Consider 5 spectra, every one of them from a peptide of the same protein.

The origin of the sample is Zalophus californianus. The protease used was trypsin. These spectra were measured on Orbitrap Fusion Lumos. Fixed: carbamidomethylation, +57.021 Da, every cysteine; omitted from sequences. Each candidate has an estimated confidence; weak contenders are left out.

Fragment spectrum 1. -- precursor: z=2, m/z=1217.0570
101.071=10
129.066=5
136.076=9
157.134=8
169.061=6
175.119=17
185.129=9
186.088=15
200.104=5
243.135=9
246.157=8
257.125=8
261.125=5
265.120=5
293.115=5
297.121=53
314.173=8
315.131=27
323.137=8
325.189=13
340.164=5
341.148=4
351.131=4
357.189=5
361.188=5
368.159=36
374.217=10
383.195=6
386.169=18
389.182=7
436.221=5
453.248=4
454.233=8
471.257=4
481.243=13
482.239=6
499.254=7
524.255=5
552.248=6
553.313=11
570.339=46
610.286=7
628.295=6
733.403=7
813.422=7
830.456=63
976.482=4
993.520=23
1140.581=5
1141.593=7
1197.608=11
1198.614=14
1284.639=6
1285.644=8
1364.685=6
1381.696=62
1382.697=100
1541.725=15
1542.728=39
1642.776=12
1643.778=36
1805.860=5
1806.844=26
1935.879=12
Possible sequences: {"EGQALEYTCPSGFYPYPVQAR": "99%"}
Explained peaks:
immonium Q: 101.071
immonium Y: 136.076
int AL-CO: 157.134
b(2)-H2O: 169.061
y(1): 175.119
int AL: 185.129
int GQ: 186.088
int QA: 200.104
int LE: 243.135
y(2): 246.157
int GQA: 257.125
int YP: 261.125
int YT: 265.120
int EY: 293.115
b(3)-H2O: 297.121
int ALE: 314.173
b(3): 315.131
int PVQ: 325.189
y(3)-NH3: 357.189
b(4)-H2O: 368.159
y(3): 374.217
b(4): 386.169
int PSGF: 389.182
a(5): 471.257
b(5)-H2O: 481.243
b(5): 499.254
int PSGFY: 552.248
y(5)-NH3: 553.313
y(5): 570.339
b(6)-H2O: 610.286
b(6): 628.295
y(6): 733.403
y(7)-NH3: 813.422
y(7): 830.456
y(8): 993.520
y(9): 1140.581
y(9) isotope: 1141.593
y(10): 1197.608
y(10) isotope: 1198.614
y(11): 1284.639
y(11) isotope: 1285.644
y(12): 1381.696
y(12) isotope: 1382.697
y(13): 1541.725
y(14): 1642.776

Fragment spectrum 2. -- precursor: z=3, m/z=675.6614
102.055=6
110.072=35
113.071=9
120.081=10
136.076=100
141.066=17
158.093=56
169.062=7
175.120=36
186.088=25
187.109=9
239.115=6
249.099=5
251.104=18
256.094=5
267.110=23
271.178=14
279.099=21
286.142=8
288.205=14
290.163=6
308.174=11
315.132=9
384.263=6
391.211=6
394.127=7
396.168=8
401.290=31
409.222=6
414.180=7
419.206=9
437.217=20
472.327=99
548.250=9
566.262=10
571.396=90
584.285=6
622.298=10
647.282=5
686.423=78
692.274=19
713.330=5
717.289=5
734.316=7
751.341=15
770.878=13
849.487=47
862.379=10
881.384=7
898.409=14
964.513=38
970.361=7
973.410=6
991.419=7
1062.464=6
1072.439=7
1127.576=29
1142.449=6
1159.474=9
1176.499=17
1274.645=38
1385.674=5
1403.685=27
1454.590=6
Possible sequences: {"NAEGIHEFYDYDVALIR": "99%"}
Explained peaks:
immonium E: 102.055
immonium H: 110.072
immonium F: 120.081
immonium Y: 136.076
a(2): 158.093
b(2)-NH3: 169.062
y(1): 175.120
b(2): 186.088
int HE-CO: 239.115
int HE-H2O: 249.099
int YD-CO: 251.104
int HE: 267.110
y(2)-NH3: 271.178
int YD: 279.099
int DVA: 286.142
y(2): 288.205
int GIH: 308.174
b(3): 315.132
y(3)-NH3: 384.263
int DYD: 394.127
int HEF-H2O: 396.168
y(3): 401.290
int HEF: 414.180
int EGIH: 437.217
y(4): 472.327
y(5): 571.396
b(6): 622.298
y(6): 686.423
b(7)-NH3: 734.316
b(7): 751.341
y(12) 2+: 770.878
y(7): 849.487
b(8)-NH3: 881.384
b(8): 898.409
y(8): 964.513
y(9): 1127.576
b(10)-NH3: 1159.474
b(10): 1176.499
y(10): 1274.645
y(11)-H2O: 1385.674
y(11): 1403.685
b(12): 1454.590

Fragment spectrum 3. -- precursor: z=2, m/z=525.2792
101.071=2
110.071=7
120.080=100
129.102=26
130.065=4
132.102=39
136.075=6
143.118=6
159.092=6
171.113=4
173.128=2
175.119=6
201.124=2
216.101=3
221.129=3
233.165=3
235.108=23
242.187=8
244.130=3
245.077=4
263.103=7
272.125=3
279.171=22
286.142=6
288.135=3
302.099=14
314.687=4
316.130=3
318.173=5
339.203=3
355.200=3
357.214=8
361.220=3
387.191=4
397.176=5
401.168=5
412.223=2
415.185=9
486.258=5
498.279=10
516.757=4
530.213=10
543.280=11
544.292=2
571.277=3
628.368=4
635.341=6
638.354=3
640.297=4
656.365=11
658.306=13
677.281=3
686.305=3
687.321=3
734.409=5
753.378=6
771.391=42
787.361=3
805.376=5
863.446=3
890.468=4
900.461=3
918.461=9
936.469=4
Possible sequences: {"LKDEGLDFL": "99%"}
Explained peaks:
immonium F: 120.080
y(1): 132.102
int GL-CO: 143.118
int GL: 171.113
int DF-CO: 235.108
b(2): 242.187
int KD: 244.130
int DE: 245.077
int DF: 263.103
y(2): 279.171
int GLD: 286.142
int DEG: 302.099
b(3)-H2O: 339.203
b(3): 357.214
int DEGL: 415.185
b(4): 486.258
b(5): 543.280
a(6): 628.368
b(6)-H2O: 638.354
b(6): 656.365
b(7)-H2O: 753.378
b(7): 771.391
a(8): 890.468
b(8): 918.461
y(8): 936.469

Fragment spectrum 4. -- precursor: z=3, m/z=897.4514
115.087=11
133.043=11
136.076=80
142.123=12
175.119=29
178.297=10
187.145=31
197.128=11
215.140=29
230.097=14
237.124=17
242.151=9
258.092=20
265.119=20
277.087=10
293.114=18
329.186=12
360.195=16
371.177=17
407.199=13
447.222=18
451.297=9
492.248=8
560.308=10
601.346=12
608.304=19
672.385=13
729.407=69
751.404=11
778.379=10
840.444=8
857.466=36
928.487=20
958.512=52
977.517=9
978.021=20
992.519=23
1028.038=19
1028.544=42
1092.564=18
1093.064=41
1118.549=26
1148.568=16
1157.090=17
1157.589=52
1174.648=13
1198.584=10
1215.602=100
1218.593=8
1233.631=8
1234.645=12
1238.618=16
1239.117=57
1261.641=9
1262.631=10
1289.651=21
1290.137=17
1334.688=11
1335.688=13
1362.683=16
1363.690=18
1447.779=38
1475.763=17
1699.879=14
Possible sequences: {"LTYEETVRPICLPCTQGANQALR": "99%"}
Explained peaks:
immonium C(cam): 133.043
immonium Y: 136.076
y(1): 175.119
a(2): 187.145
b(2)-H2O: 197.128
b(2): 215.140
int PC-CO: 230.097
int TY-CO: 237.124
int PC: 258.092
int TY: 265.119
int YE: 293.114
b(3)-H2O: 360.195
int PIC: 371.177
y(5): 601.346
y(11) 2+: 608.304
y(6): 672.385
y(7): 729.407
y(8)-NH3: 840.444
y(8): 857.466
y(9): 958.512
y(17) 2+: 977.517
y(17) 2+ isotope: 978.021
b(8): 992.519
y(18) 2+: 1028.038
y(18) 2+ isotope: 1028.544
y(19) 2+: 1092.564
y(19) 2+ isotope: 1093.064
y(10): 1118.549
y(20)-NH3 2+: 1148.568
y(20) 2+: 1157.090
y(11)-NH3: 1198.584
y(11): 1215.602
y(21) 2+: 1238.618
a(11): 1334.688
a(11) isotope: 1335.688
b(11): 1362.683
b(11) isotope: 1363.690
a(12): 1447.779
b(12): 1475.763

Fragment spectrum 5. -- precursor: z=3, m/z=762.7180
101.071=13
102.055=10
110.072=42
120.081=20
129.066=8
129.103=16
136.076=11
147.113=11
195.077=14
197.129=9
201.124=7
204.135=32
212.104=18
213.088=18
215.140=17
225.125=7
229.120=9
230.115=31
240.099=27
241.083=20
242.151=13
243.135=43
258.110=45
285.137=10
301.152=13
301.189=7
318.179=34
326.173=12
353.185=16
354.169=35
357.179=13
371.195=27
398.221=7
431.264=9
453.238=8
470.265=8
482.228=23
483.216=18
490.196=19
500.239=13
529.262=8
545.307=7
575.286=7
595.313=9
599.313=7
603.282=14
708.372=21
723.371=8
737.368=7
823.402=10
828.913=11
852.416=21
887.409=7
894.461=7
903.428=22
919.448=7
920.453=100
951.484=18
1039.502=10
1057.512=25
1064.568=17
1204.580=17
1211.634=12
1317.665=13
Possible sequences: {"QELEIQEVLFHPDYNINGK": "99%"}
Explained peaks:
a(1): 101.071
immonium E: 102.055
immonium H: 110.072
immonium F: 120.081
y(1)-H2O: 129.103
immonium Y: 136.076
y(1): 147.113
int EV-CO: 201.124
y(2): 204.135
int PD: 213.088
int EL-CO: 215.140
int EL-H2O: 225.125
int EV: 229.120
a(2): 230.115
b(2)-H2O: 240.099
b(2)-NH3: 241.083
int IQ: 242.151
int EL: 243.135
b(2): 258.110
int FH: 285.137
y(3)-NH3: 301.152
y(3): 318.179
b(3)-H2O: 353.185
b(3)-NH3: 354.169
int QEV: 357.179
b(3): 371.195
int LFH: 398.221
y(4): 431.264
int IQEV: 470.265
b(4)-H2O: 482.228
b(4)-NH3: 483.216
int PDYN: 490.196
b(4): 500.239
y(9) 2+: 529.262
y(5): 545.307
b(5)-H2O: 595.313
int PDYNI: 603.282
y(6): 708.372
b(6)-H2O: 723.371
y(7): 823.402
y(14)-NH3 2+: 828.913
b(7)-H2O: 852.416
y(8)-NH3: 903.428
b(15)-H2O 2+: 919.448
y(8): 920.453
b(8)-H2O: 951.484
y(9)-H2O: 1039.502
y(9): 1057.512
b(9)-H2O: 1064.568
y(10): 1204.580
b(10)-H2O: 1211.634
y(11): 1317.665

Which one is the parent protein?
Complement factor B (CFB, A0A6J2DV32).

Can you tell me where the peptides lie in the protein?
EGQALEYTCPSGFYPYPVQAR (54-74), QELEIQEVLFHPDYNINGK (546-564), NAEGIHEFYDYDVALIR (565-581), LTYEETVRPICLPCTQGANQALR (586-608), LKDEGLDFL (760-768).

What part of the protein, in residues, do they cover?
The sequence coverage is 89 of 768 residues, equal to 12%.